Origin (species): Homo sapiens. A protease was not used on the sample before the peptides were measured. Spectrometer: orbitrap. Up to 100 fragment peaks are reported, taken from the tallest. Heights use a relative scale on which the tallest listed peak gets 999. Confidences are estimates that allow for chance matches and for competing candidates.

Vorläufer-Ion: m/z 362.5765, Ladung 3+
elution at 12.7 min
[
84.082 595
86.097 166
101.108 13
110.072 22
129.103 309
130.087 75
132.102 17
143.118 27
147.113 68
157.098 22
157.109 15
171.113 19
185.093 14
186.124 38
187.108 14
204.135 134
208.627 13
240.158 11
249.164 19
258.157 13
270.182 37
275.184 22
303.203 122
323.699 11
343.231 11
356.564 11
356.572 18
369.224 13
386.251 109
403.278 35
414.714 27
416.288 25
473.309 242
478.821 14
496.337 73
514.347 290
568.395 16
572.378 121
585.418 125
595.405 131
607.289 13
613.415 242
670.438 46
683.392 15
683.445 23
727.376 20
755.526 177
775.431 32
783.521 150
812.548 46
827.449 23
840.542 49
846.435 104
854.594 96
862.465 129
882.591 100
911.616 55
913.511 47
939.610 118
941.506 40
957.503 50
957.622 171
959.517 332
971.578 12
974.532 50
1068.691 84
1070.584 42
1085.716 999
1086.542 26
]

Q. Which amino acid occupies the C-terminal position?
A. Lysine (K)

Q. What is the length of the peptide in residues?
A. Peptide length = 10 residues.

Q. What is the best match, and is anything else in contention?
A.
#1 RTKKVGIVGK (prob. 99%)

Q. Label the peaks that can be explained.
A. 147.113 = y_1; 204.135 = y_2; 303.203 = y_3; 416.288 = y_4; 473.309 = y_5; 572.378 = y_6; 258.157 = b_2; 386.251 = b_3; 514.347 = b_4; 613.415 = b_5; 670.438 = b_6; 783.521 = b_7; 882.591 = b_8; 939.610 = b_9; 129.103 = y_1-18; 130.087 = y_1-17; 186.124 = y_2-18; 187.108 = y_2-17; 683.445 = y_7-17; 369.224 = b_3-17; 496.337 = b_4-18; 249.164 = b_4-17^2+; 595.405 = b_5-18; 585.418 = a_5; 755.526 = a_7; 854.594 = a_8; 911.616 = a_9; 356.572 = p-18^3+; 1085.716 = p; 270.182 = internal-VGI; 84.082 = imm(K-17); 86.097 = imm(L/I); 101.108 = imm(K)
Probable co-eluting peptide: KPSEERKTI/3 at m/z 363.21, with 132.102 = y_1; 727.376 = b_6; 775.431 = y_6; 862.465 = y_7; 959.517 = y_8